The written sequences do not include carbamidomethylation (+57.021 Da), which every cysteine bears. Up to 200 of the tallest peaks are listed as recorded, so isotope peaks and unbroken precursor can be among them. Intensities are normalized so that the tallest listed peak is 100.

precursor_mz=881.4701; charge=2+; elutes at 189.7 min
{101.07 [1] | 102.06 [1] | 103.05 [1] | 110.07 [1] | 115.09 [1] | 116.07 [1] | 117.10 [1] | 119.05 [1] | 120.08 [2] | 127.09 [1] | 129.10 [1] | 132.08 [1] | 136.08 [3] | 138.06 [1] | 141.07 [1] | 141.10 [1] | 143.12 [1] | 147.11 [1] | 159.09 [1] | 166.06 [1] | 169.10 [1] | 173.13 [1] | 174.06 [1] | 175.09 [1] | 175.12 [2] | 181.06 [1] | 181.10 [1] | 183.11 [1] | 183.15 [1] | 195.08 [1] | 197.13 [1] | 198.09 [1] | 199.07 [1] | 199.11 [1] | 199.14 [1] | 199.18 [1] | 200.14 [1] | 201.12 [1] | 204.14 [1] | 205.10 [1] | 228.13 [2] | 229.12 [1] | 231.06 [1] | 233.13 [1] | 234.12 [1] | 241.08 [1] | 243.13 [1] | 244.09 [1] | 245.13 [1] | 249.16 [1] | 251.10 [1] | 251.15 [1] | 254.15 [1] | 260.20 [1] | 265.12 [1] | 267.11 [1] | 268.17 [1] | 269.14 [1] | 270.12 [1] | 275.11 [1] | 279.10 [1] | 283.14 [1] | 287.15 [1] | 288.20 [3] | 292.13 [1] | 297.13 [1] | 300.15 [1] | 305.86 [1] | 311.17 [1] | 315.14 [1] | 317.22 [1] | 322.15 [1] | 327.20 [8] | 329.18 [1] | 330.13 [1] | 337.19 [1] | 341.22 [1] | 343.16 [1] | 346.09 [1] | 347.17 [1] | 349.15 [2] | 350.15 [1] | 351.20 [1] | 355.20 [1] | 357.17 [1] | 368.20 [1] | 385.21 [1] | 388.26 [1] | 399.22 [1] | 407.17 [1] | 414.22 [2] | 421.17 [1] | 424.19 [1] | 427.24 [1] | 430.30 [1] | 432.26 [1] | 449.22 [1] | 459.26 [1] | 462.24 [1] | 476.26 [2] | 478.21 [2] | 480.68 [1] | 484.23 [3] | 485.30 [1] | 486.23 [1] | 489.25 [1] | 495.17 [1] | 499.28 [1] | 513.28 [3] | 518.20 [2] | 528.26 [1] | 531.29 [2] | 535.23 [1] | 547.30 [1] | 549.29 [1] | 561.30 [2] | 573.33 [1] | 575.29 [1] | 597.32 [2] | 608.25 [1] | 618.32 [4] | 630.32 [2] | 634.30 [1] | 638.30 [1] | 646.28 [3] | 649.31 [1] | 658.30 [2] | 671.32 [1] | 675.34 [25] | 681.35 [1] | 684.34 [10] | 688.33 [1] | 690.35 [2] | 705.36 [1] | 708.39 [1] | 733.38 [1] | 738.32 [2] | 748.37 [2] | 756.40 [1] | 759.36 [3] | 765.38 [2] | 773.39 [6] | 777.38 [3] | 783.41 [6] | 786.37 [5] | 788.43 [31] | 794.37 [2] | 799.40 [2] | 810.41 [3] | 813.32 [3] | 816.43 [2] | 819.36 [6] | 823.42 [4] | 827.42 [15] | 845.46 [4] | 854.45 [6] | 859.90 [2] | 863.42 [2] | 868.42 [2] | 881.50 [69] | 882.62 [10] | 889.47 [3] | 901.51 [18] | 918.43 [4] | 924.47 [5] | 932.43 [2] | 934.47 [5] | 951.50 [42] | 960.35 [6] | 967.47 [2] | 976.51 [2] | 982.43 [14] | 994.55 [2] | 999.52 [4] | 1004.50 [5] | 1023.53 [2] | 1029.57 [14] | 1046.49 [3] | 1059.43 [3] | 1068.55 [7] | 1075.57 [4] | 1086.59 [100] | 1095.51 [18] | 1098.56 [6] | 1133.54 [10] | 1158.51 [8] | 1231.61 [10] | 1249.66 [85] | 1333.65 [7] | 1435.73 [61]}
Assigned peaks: 175.12 [y1]; 288.20 [y2]; 531.29 [y4]; 618.32 [y5]; 675.34 [y6]; 788.43 [y7]; 901.51 [y8]; 1029.57 [y9]; 1086.59 [y10]; 1249.66 [y11]; 1435.73 [y12]; 199.14 [b2]; 327.20 [b3]; 513.28 [b4]; 773.39 [y13-H2O++]; 823.42 [y14-NH3++]; 200.14 [VQ-CO internal]; 228.13 [VQ internal]; 243.13 [EL internal]; 244.09 [NE internal]; 287.15 [QW-CO internal]; 315.14 [QW internal]; 349.15 [YGQ internal]; 407.17 [WYG internal]; 414.22 [VQW internal]; 478.21 [QWY internal]; 535.23 [QWYG internal]; 101.07 [immonium Q]; 102.06 [immonium E]; 136.08 [immonium Y]; 159.09 [immonium W]
Candidates, best first: {"VVQWYGQILGSNELR": 0.99}
PTMs: none | Elemental formula: C80H124N22O23 | Calculated mass: 1760.9210 Da | Mass error: +2.7 ppm | Explained intensity: 48% | Backbone bonds with an ion: 12 of 14 | Measured neutral mass: 1760.926 Da | Residues whose order the peaks leave open: N12-E13
Likely co-fragmented peptide: AVELLGDIVQNCSLEDSQIEKER (3+), giving 300.15 [b3]; 432.26 [y3]; 561.30 [y4]; 1004.50 [y8]; 1133.54 [y9]

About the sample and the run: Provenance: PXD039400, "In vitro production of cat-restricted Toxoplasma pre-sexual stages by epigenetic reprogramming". Species in the dataset: Homo sapiens and Toxoplasma gondii RH. The study tests whether the transcription factors AP2XII-1 and AP2XI-2 repress merozoite genes in Toxoplasma tachyzoites. Human fibroblasts were infected with an RH strain in which both factors carry auxin-inducible degrons. The cells were treated with indole-3-acetic acid for 24, 32 or 48 h or mock-treated, and whole-proteome changes were measured in three biological replicates per condition. Sample conditions: strain: RH AP2XII-1 mAID / AP2XI-2 mAID; material: infected human foreskin fibroblast cells; genotype: AP2XII-1 and AP2XI-2 conditional double knockdown (auxin-inducible degron); treatment: indole-3-acetic acid (AP2 depletion); time: 48 h; medium: DMEM with 10% fetal bovine serum. Digestion enzyme: trypsin. The mass spectrometer used for acquisition was Q Exactive HF.